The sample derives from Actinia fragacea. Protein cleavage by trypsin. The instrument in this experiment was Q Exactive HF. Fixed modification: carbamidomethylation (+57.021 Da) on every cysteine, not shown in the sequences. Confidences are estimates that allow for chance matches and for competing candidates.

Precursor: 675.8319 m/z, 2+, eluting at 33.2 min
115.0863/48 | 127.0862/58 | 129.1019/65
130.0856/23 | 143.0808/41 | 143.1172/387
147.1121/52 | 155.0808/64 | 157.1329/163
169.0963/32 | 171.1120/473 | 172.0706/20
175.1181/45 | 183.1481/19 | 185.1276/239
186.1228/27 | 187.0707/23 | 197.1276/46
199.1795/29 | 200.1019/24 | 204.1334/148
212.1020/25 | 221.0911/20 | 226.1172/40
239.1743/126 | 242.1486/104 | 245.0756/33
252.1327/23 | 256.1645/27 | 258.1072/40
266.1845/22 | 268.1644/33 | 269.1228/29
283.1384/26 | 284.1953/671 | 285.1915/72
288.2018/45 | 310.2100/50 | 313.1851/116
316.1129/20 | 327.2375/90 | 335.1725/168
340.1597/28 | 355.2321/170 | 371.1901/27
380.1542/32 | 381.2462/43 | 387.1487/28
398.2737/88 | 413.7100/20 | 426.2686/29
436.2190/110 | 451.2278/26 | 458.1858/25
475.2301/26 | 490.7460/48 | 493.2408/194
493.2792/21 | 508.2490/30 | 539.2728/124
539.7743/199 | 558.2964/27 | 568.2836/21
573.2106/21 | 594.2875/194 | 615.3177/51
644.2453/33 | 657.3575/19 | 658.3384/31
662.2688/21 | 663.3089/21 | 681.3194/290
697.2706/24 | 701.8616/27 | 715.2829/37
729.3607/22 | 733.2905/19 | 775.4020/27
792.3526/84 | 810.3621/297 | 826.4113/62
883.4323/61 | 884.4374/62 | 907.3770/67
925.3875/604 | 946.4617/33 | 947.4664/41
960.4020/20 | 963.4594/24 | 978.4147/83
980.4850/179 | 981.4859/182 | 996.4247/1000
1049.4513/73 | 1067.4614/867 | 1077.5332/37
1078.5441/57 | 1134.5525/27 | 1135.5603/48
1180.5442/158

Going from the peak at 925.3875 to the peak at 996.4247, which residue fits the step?
A difference of 71.0372 is observed; it matches alanine (A), residue mass 71.0371.

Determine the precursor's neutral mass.
1349.649 Da, the result of (m/z minus 1.00728) times 2.

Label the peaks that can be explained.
{"147.1121": "y1", "204.1334": "y2", "335.1725": "y3", "436.2190": "y4", "493.2408": "y5", "594.2875": "y6", "681.3194": "y7", "810.3621": "y8", "925.3875": "y9", "996.4247": "y10", "1067.4614": "y11", "1180.5442": "y12", "171.1120": "b2", "284.1953": "b3", "355.2321": "b4", "426.2686": "b5", "129.1019": "y1-H2O", "130.0856": "y1-NH3", "186.1228": "y2-H2O", "475.2301": "y5-H2O", "663.3089": "y7-H2O", "792.3526": "y8-H2O", "907.3770": "y9-H2O", "978.4147": "y10-H2O", "1049.4513": "y11-H2O", "266.1845": "b3-H2O", "143.1172": "a2", "327.2375": "a4", "398.2737": "a5", "115.0863": "AA-CO internal", "143.0808": "AA internal", "157.1329": "LA-CO internal", "185.1276": "LA internal", "187.0707": "AD internal", "245.0756": "DE internal", "256.1645": "LAA internal", "258.1072": "AAD internal", "316.1129": "ADE internal", "371.1901": "LAAD internal", "387.1487": "AADE internal"}

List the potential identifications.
{"GLLAADESTGTMGK": "99%"}

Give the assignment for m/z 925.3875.
mz=925.3875; ion=y9; description=the last 9 residues (DESTGTMGK), charge 1+

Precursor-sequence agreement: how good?
By calculation the m/z is 675.8321, which means an error of -0.3 ppm.

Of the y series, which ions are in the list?
y1, y2, y3, y4, y5, y6, y7, y8, y9, y10, y11 and y12.

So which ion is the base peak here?
The peak at m/z 996.4247 comes from y10, that is, the last 10 residues (ADESTGTMGK), charge 1+.